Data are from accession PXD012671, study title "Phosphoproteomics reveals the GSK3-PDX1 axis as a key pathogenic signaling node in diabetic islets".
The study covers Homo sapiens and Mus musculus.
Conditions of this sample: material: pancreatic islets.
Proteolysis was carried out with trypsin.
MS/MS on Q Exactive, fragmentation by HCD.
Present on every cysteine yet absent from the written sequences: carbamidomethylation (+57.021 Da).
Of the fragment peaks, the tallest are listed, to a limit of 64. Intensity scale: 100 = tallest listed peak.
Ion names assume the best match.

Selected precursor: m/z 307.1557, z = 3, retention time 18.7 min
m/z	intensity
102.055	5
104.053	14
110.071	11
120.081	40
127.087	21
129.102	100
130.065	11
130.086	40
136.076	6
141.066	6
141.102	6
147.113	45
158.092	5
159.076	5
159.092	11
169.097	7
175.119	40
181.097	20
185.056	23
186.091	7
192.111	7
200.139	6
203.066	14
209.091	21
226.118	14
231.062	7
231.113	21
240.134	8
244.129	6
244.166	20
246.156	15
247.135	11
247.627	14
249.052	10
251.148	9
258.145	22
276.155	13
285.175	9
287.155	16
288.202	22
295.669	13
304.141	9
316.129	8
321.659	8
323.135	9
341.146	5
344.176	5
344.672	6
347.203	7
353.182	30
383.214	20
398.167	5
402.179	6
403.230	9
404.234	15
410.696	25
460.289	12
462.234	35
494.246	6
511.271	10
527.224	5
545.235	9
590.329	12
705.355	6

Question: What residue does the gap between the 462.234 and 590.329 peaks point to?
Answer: A difference of 128.095 is observed; it matches lysine (K), residue mass 128.095.

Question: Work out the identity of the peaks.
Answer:
147.113 y_1 +K
276.155 y_2 +E
462.234 y_3 +W
590.329 y_4 +K
295.669 y_4(2+)
705.355 y_5 +D
353.182 y_5(2+)
410.696 y_6(2+) +D
129.102 y_1-H2O
130.086 y_1-NH3
258.145 y_2-H2O
287.155 y_4-NH3(2+)
344.176 y_5-H2O(2+)
344.672 y_5-NH3(2+)
402.179 y_6-NH3(2+)
545.235 internal DDKW
102.055 Imm-E
159.092 Imm-W

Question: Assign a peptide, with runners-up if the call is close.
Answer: VDDKWEK (confidence 99%)

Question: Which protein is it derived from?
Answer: Vacuolar protein sorting-associated protein 35 (VPS35, Q96QK1, Homo sapiens), residues 549 to 555.

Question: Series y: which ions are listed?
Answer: y1, y2, y3, y4, y5 and y6.

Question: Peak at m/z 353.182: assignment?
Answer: That's y_5(2+) at m/z 353.182, in other words the last 5 residues (DKWEK), charge 2+.